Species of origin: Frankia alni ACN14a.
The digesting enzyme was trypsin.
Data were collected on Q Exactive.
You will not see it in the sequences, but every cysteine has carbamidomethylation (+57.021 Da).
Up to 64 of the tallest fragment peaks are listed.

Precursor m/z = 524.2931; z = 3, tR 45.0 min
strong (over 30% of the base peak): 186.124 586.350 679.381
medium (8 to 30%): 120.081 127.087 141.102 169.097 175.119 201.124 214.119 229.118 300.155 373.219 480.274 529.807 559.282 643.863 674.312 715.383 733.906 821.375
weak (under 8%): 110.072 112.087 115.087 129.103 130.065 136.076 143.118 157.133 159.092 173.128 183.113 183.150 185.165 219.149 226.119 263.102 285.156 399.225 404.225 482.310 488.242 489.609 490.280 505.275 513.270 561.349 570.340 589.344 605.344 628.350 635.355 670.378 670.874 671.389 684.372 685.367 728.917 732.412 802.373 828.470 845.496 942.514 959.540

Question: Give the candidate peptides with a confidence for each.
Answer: {"NVADLVNISSVAGRR": "99%"}

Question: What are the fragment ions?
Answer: 112.087 (imm R-NH3); 173.128 (int(IS-CO)); 175.119 (y1); 183.113 (int(IS-H2O)); 186.124 (a2); 201.124 (int(IS)); 214.119 (b2); 229.118 (int(DL)); 285.156 (b3); 300.155 (int(ADL)); 399.225 (int(VADL)); 480.274 (y9^2); 513.270 (b5); 529.807 (y10^2); 586.350 (y11^2); 628.350 (y6-NH3); 635.355 (y12-NH3^2); 643.863 (y12^2); 670.378 (y13-H2O^2); 670.874 (y13-NH3^2); 679.381 (y13^2); 715.383 (y7-NH3); 728.917 (y14^2); 732.412 (y7); 828.470 (y8-NH3); 845.496 (y8); 942.514 (y9-NH3); 959.540 (y9)

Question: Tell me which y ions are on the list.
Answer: y1, y7, y8, y9, y10, y11, y12, y13 and y14.

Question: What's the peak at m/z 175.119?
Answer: That's y1 at m/z 175.119, in other words the last residue (R), charge 1+.

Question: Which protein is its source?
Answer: Clavaldehyde dehydrogenase (cad, Q0RGK7), residues 136 to 150.